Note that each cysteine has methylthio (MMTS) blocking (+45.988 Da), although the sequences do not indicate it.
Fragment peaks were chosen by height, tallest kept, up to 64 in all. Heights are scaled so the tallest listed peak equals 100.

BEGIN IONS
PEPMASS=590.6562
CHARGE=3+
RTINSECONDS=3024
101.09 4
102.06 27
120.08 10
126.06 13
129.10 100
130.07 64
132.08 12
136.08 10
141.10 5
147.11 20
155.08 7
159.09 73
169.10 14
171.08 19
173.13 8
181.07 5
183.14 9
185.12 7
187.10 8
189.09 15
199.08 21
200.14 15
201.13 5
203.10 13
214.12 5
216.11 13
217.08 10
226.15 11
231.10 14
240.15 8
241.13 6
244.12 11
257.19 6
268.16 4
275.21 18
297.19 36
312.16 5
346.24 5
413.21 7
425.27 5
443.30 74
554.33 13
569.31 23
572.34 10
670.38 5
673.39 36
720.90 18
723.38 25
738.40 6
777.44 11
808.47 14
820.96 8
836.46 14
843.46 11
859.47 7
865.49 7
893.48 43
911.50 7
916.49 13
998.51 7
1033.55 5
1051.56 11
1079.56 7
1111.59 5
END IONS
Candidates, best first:
* ESITRPGLGWTEPAKK	confident, 99%
Mods: none; Formula: C79H128N22O24; Mass error: -0.2 ppm; Protein match: Integrase core domain containing protein (KY290_020939, A0ABQ7V247); Organism: Solanum tuberosum
Fragment assignments:
- 147.11: y1
- 275.21: y2
- 346.24: y3
- 443.30: y4
- 572.34: y5
- 673.39: y6
- 859.47: y7
- 916.49: y8
- 670.38: y12²⁺
- 720.90: y13²⁺
- 777.44: y14²⁺
- 820.96: y15²⁺
- 217.08: b2
- 911.50: b9
- 129.10: y1-H2O
- 554.33: y5-H2O
- 312.16: b3-H2O
- 413.21: b4-H2O
- 569.31: b5-H2O
- 723.38: b7-H2O
- 836.46: b8-H2O
- 893.48: b9-H2O
- 1079.56: b10-H2O
- 102.06: a1
- 189.09: a2
- 141.10: int PA-CO
- 169.10: int PA
- 203.10: int TE-CO
- 231.10: int TE
- 297.19: int PAK
- 159.09: immonium W

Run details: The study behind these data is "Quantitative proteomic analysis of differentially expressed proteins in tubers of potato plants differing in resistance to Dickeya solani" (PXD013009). Species of origin: Solanum tuberosum. The sample: material: tuber tissue. enzyme=trypsin. Acquisition was done on Q Exactive.